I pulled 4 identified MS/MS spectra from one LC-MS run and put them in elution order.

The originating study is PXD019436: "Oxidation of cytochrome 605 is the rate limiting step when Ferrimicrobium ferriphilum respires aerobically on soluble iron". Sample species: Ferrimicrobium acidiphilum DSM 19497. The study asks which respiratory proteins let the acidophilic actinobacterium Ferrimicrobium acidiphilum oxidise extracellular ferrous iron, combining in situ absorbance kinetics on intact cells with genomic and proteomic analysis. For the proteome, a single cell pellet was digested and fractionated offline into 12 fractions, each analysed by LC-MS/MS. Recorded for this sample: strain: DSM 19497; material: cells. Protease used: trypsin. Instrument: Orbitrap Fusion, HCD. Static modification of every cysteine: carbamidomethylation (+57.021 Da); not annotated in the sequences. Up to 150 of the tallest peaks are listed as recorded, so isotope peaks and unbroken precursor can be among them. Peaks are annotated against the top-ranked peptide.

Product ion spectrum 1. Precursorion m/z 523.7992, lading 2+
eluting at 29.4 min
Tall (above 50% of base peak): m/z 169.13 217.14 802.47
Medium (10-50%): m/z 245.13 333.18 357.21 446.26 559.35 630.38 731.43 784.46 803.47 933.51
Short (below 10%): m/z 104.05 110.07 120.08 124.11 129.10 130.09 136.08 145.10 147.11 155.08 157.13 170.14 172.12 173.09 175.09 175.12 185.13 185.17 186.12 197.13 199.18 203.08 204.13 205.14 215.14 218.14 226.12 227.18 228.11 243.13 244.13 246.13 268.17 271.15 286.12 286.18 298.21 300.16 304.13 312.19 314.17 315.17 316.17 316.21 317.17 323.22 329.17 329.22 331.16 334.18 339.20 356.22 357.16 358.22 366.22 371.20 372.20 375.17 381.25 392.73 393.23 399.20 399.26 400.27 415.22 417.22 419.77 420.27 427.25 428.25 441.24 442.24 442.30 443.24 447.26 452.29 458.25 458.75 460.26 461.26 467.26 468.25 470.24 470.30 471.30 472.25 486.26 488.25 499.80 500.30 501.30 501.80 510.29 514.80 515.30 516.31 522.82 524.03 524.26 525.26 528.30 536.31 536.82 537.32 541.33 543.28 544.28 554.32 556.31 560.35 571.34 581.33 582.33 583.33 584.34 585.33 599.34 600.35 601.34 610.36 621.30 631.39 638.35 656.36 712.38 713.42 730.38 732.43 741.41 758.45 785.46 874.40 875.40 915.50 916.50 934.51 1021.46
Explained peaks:
| m/z | ion |
|---|---|
| 104.05 | imm. M |
| 129.10 | y1-H2O+ |
| 130.09 | y1-NH3+ |
| 145.10 | int. AT-CO |
| 147.11 | y1+ |
| 155.08 | int. AT-H2O |
| 157.13 | int. AI-CO |
| 173.09 | int. AT |
| 175.09 | int. MA-CO |
| 185.13 | int. AI |
| 186.12 | y2-H2O+ |
| 199.18 | int. II-CO |
| 203.08 | int. MA |
| 204.13 | y2+ |
| 205.14 | y2+ M+1 |
| 215.14 | int. IE-CO |
| 217.14 | a2+ |
| 218.14 | a2+ M+1 |
| 226.12 | int. ATA-H2O |
| 227.18 | int. II |
| 243.13 | int. IE |
| 244.13 | int. ATA |
| 245.13 | b2+ |
| 246.13 | b2+ M+1 |
| 268.17 | int. TAI-H2O |
| 286.12 | int. MAT-H2O |
| 286.18 | int. TAI |
| 298.21 | int. AII |
| 300.16 | int. IEG |
| 304.13 | int. MAT |
| 315.17 | y3-H2O+ |
| 333.18 | y3+ |
| 334.18 | y3+ M+1 |
| 356.22 | int. IIE |
| 357.21 | y7-H2O++ |
| 366.22 | y7++ |
| 375.17 | int. MATA |
| 392.73 | y8-H2O++ |
| 393.23 | y8-H2O++ M+1 |
| 399.20 | b4-H2O+ |
| 399.26 | int. TAII |
| 400.27 | int. TAII M+1 |
| 417.22 | b4+ |
| 427.25 | int. AIIE |
| 428.25 | y4-H2O+ |
| 446.26 | y4+ |
| 447.26 | y4+ M+1 |
| 458.25 | y9-H2O++ |
| 458.75 | y9-H2O++ M+1 |
| 460.26 | a5+ |
| 461.26 | a5+ M+1 |
| 467.26 | y9++ |
| 470.24 | b5-H2O+ |
| 488.25 | b5+ |
| 514.80 | p-H2O++ |
| 515.30 | p-H2O++ M+1 |
| 541.33 | y5-H2O+ |
| 559.35 | y5+ |
| 560.35 | y5+ M+1 |
| 583.33 | b6-H2O+ |
| 584.34 | b6-H2O+ M+1 |
| 601.34 | b6+ |
| 630.38 | y6+ |
| 631.39 | y6+ M+1 |
| 713.42 | y7-H2O+ |
| 731.43 | y7+ |
| 732.43 | y7+ M+1 |
| 784.46 | y8-H2O+ |
| 785.46 | y8-H2O+ M+1 |
| 802.47 | y8+ |
| 803.47 | y8+ M+1 |
| 915.50 | y9-H2O+ |
| 916.50 | y9-H2O+ M+1 |
| 933.51 | y9+ |
| 934.51 | y9+ M+1 |
Ranked matches:
  LMATAIIEGK, confident, 99%
Protein: Small ribosomal subunit protein uS2 (rpsB, A0A0D8FWS9) | Organism: Ferrimicrobium acidiphilum | Order taken from the database: none

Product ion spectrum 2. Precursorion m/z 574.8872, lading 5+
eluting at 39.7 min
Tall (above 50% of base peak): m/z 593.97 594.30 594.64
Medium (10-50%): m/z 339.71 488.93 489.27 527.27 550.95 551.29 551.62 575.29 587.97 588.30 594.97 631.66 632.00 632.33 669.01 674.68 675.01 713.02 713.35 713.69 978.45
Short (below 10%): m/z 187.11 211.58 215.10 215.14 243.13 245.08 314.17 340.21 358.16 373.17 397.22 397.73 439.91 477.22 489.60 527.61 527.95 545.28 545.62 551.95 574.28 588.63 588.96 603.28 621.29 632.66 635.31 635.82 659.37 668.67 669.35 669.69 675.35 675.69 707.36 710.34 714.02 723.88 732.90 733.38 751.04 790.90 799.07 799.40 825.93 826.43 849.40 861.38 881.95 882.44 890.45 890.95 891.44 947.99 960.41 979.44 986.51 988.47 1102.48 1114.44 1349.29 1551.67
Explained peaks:
| m/z | ion |
|---|---|
| 187.11 | a2+ |
| 215.10 | b2+ |
| 215.14 | int. EI-CO |
| 243.13 | int. EI |
| 245.08 | int. DE |
| 314.17 | b3+ |
| 339.71 | y5++ |
| 340.21 | y5++ M+1 |
| 358.16 | int. LDE |
| 373.17 | int. GSLD |
| 397.22 | y6++ |
| 397.73 | y6++ M+1 |
| 439.91 | y11+++ |
| 488.93 | y12+++ |
| 489.27 | y12+++ M+1 |
| 489.60 | y12+++ M+2 |
| 527.27 | y13+++ |
| 527.61 | y13+++ M+1 |
| 550.95 | y14+++ |
| 551.29 | y14+++ M+1 |
| 551.62 | y14+++ M+2 |
| 551.95 | y14+++ M+3 |
| 593.97 | y15+++ |
| 594.30 | y15+++ M+1 |
| 594.64 | y15+++ M+2 |
| 594.97 | y15+++ M+3 |
| 603.28 | b6-H2O+ |
| 621.29 | b6+ |
| 631.66 | y16+++ |
| 632.00 | y16+++ M+1 |
| 632.33 | y16+++ M+2 |
| 632.66 | y16+++ M+3 |
| 659.37 | y11++ |
| 674.68 | y17+++ |
| 675.01 | y17+++ M+1 |
| 675.35 | y17+++ M+2 |
| 713.02 | y18+++ |
| 713.35 | y18+++ M+1 |
| 713.69 | y18+++ M+2 |
| 714.02 | y18+++ M+3 |
| 723.88 | y12-H2O++ |
| 732.90 | y12++ |
| 825.93 | y14++ |
| 826.43 | y14++ M+1 |
| 849.40 | b8+ |
| 881.95 | y15-NH3++ |
| 882.44 | y15-NH3++ M+1 |
| 890.45 | y15++ |
| 890.95 | y15++ M+1 |
| 978.45 | b9+ |
| 979.44 | b9+ M+1 |
Ranked matches:
  VDVYGSLDEIEADFGVRPDDLHRPR, confident, 99%
Protein: Isoleucine--tRNA ligase (ileS, A0A0D8FWJ5) | Organism: Ferrimicrobium acidiphilum | Order taken from the database: V1-D2, Y4-S6, G15-D19, L21-R25

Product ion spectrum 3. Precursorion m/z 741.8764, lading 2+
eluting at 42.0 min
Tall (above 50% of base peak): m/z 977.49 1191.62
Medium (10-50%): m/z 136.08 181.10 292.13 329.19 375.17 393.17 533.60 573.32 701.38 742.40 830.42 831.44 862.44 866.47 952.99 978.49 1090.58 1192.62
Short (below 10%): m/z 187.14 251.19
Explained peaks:
| m/z | ion |
|---|---|
| 136.08 | imm. Y |
| 292.13 | b2+ |
| 329.19 | y3+ |
| 375.17 | b3-H2O+ |
| 393.17 | b3+ |
| 573.32 | y5+ |
| 701.38 | y6+ |
| 830.42 | y7+ |
| 977.49 | y8+ |
| 978.49 | y8+ M+1 |
| 1090.58 | y9+ |
| 1191.62 | y10+ |
| 1192.62 | y10+ M+1 |
Ranked matches:
  YQTLFEQMIGRP, confident, 99%
Protein: GDP-mannose:cellobiosyl-diphosphopolyprenol alpha-mannosyltransferase (aceC, A0A0D8FQH9) | Organism: Ferrimicrobium acidiphilum | Order taken from the database: Y1-Q2, M8-I9, G10-P12

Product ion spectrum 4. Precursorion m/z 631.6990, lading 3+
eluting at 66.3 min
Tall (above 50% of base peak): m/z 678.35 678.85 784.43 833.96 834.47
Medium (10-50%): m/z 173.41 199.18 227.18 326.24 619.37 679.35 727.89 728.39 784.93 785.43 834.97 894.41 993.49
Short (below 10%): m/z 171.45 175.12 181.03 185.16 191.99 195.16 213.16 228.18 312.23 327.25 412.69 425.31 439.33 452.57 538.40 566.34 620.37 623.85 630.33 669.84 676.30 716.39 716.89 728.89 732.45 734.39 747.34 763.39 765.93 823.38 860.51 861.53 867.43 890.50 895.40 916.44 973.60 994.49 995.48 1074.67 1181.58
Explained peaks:
| m/z | ion |
|---|---|
| 175.12 | y1+ |
| 185.16 | int. LV-CO |
| 199.18 | a2+ |
| 213.16 | int. LV |
| 227.18 | b2+ |
| 228.18 | b2+ M+1 |
| 312.23 | int. VLV |
| 326.24 | b3+ |
| 327.25 | b3+ M+1 |
| 425.31 | int. LVLV |
| 439.33 | b4+ |
| 538.40 | b5+ |
| 669.84 | y12-NH3++ |
| 678.35 | y12++ |
| 678.85 | y12++ M+1 |
| 679.35 | y12++ M+2 |
| 727.89 | y13++ |
| 728.39 | y13++ M+1 |
| 728.89 | y13++ M+2 |
| 784.43 | y14++ |
| 784.93 | y14++ M+1 |
| 785.43 | y14++ M+2 |
| 833.96 | y15++ |
| 834.47 | y15++ M+1 |
| 834.97 | y15++ M+2 |
| 890.50 | y16++ |
Ranked matches:
  LLVLVPGDRVELGIEDR, fairly confident, 90%
Protein: NAD-specific glutamate dehydrogenase (gdhB, A0A0D8FYP6) | Organism: Ferrimicrobium acidiphilum | Order taken from the database: P6-D16